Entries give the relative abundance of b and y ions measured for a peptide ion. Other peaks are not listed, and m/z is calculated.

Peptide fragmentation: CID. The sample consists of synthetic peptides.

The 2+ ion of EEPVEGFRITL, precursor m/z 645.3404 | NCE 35
233.150	6	y2
259.092	4	b2
346.234	2	y3
455.214	1	b4
502.335	15	y4
516.298	100	y9++
529.269	2	b9++
579.793	27	b10++
580.819	6	y10++
584.256	4	b5
706.425	23	y6
788.346	4	b7
835.467	17	y7
934.536	1	y8
944.447	2	b8
1031.588	15	y9
1057.531	5	b9
1158.579	1	b10

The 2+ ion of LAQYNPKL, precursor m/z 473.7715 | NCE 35
185.128	33	b2
260.197	10	y2
313.187	25	b3
357.250	36	y3
381.711	89	y6++
408.224	24	b7++
417.229	8	y7++
476.250	1	b4
590.293	23	b5
634.356	78	y5
687.346	6	b6
762.414	100	y6
815.441	12	b7
833.452	21	y7

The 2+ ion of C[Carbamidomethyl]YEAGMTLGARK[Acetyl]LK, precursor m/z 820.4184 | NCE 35
260.197	2	y2
324.101	20	b2
414.277	12	y7++
430.302	29	y3
453.144	36	b3
464.801	3	y8++
524.181	12	b4
530.321	13	y9++
558.832	4	y10++
581.202	15	b5
586.404	59	y4
594.350	40	y11++
605.771	10	b11++
657.441	91	y5
658.871	91	y12++
690.824	45	b12++
712.243	43	b6
714.462	71	y6
740.403	25	y13++
747.366	27	b13++
813.291	27	b7
827.546	23	y7
926.375	14	b8
928.594	59	y8
983.396	100	b9
1054.433	10	b10
1059.634	25	y9
1116.656	76	y10
1187.693	43	y11
1210.534	30	b11
1316.735	17	y12
1380.640	30	b12
1493.724	37	b13

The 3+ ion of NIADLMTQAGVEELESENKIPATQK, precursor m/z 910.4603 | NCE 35
299.171	1	b3
414.198	3	b4
527.282	5	b5
544.309	7	y5
657.393	1	y6
658.323	5	b6
759.371	3	b7
808.412	4	y14++
857.947	3	y15++
886.457	33	y16++
887.429	11	b8
899.531	3	y8
921.976	13	y17++
958.466	6	b9
986.005	17	y18++
1015.488	1	b10
1028.573	1	y9
1036.529	52	y19++
1093.536	8	b20++
1102.049	51	y20++
1114.556	1	b11
1115.605	1	y10
1158.591	20	y21++
1216.105	39	y22++
1243.599	5	b12
1244.648	2	y11
1251.623	100	y23++

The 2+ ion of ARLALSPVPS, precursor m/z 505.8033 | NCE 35
203.103	56	y2
355.221	1	b7++
399.224	5	y4
404.756	3	b8++
412.267	1	b4
453.282	6	b9++
486.256	8	y5
525.351	8	b5
612.383	7	b6
808.504	100	b8